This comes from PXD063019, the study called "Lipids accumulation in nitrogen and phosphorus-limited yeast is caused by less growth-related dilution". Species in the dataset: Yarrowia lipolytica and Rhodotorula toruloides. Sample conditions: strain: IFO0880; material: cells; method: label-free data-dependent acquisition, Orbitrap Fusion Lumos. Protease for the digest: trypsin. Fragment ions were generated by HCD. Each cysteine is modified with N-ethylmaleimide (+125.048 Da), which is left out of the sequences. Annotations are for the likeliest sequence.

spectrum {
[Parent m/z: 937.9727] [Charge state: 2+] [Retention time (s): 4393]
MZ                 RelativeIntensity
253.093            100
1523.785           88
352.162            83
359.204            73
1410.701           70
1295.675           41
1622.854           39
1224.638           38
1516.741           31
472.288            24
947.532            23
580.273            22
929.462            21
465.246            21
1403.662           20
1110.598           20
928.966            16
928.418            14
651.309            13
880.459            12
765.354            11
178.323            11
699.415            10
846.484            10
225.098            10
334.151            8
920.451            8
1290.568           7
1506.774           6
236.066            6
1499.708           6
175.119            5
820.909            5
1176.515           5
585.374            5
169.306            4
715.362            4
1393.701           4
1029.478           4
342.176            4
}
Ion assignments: y1 +R 175.119; y3 +PS 359.204; y4 +I 472.288; y5 +I 585.374; y6 +N 699.415; y7 +F 846.484; y8 +T 947.532; y9 +Y 1110.598; y10 +N 1224.638; y11 +A 1295.675; y12 +D 1410.701; y13 +L 1523.785; y14 +V 1622.854; y15++ +H 880.459; b2 +DH 253.093; b3 +V 352.162; b4 +L 465.246; b5 +D 580.273; b6 +A 651.309; b7 +N 765.354; b8 +Y 928.418; b11 +TFN 1290.568; b12 +I 1403.662; b13 +I 1516.741; y3-NH3 342.176; b3-H2O 334.151; b13-NH3 1499.708; a2 225.098; prec-H2O++ 928.966; prec-NH3++ 929.462
Putative IDs:
* DHVLDANYTFNIIPSR (near certain, 99%)
Modifications: none
Mass error: -0.8 ppm
Share of listed intensity explained: 94%
Bond coverage: 14 of 15
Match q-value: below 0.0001
Measured neutral mass: 1873.931 Da
Cleavage: one end was not made by the enzyme